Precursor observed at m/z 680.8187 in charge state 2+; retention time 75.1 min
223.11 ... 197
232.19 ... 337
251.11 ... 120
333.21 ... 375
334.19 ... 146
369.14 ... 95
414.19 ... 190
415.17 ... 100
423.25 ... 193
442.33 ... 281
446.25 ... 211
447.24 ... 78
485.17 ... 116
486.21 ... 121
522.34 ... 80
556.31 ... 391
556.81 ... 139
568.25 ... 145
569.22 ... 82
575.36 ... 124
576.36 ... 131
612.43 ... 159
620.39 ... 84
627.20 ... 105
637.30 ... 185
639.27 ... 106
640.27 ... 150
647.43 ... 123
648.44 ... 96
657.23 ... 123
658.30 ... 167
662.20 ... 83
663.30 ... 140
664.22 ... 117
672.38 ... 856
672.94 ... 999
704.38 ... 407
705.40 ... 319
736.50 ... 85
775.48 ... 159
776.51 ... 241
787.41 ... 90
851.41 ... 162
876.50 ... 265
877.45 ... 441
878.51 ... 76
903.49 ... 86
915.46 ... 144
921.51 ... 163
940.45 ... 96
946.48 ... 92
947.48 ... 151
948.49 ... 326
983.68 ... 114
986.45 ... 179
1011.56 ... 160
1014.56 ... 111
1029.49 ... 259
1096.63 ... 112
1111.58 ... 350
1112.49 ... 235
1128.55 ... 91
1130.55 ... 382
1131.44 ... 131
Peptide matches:
#1 SYYATAEELTGR (prob. 0.99)
Modifications: none; Chemical formula: C59H89N15O22; Calculated monoisotopic mass: 1359.6307 Da; Mass error: -5.7 ppm; Explained intensity: 32%; From protein: tRNA-binding domain-containing protein (AB1Y20_011108, A0AB34ILP3); Organism: Prymnesium parvum; Observed mass: 1359.623 Da; Residues the ladder does not order: G11-R12
Peaks accounted for:
a2 223.11
y2 232.19
b2 251.11
y3 333.21
b3 414.19
y4 446.25
y4 isotope 447.24
b4 485.17
b5-H2O 568.25
y5 575.36
y11++ 637.30
b6-H2O 639.27
b6 657.23
y6 704.38
y7 775.48
y8 876.50
b8 915.46
y9 947.48
b10-H2O 1111.58
b10-H2O isotope 1112.49

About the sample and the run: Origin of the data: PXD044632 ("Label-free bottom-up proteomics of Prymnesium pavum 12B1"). The biological material was derived from Prymnesium parvum. The sample: strain: 12B1; material: lyophilized cell pellet; extract: tryptic peptides (urea/SDS lysate). Proteins were subjected to digestion with trypsin. MS instrument: Orbitrap Fusion | fragmentation: CID. Fragment masses are of low resolution, good to about 0.5 m/z.